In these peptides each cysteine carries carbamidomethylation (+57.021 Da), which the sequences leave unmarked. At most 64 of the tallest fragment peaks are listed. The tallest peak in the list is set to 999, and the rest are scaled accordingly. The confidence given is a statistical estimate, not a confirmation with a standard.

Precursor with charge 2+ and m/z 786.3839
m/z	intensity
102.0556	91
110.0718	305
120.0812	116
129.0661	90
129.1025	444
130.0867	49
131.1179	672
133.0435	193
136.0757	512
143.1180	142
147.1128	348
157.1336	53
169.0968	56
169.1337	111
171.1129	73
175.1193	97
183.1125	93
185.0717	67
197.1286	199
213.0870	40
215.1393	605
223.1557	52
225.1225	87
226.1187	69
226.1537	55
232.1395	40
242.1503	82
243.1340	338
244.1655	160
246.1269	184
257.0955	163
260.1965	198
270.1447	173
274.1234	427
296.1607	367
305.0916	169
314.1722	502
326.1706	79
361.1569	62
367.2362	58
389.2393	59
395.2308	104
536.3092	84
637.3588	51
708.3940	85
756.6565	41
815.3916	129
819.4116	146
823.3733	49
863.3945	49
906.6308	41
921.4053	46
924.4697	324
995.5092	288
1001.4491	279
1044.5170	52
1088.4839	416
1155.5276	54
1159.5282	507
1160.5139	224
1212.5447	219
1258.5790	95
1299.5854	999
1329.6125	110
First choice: EIAVASGEQYDYVK [high]
Formula: C70H106N16O25
Calculated monoisotopic mass: 1570.7515 Da
Intensity explained: 42%
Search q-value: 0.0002
Source protein: ODAD1 central coiled coil region domain-containing protein (Tb11.01.7750, Q381H7)
Peak labels: 102.06 is a1+, 129.10 is y1-H2O+, 130.09 is y1-NH3+, 136.08 is Imm-Y, 147.11 is y1+, 215.14 is a2+, 225.12 is b2-H2O+, 242.15 is int. AVA, 243.13 is b2+, 296.16 is b3-H2O+, 314.17 is b3+, 395.23 is b4-H2O+, 815.39 is y6+, 1001.45 is y8+, 1088.48 is y9+, 1159.53 is y10+, 1258.58 is y11+, 1329.61 is y12+

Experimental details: Sample organism: Trypanosoma brucei. Enzymatic digestion was performed using trypsin. Spectrometer: Q Exactive. Where isotope peaks gave a fragment's charge, it was converted to its singly charged m/z.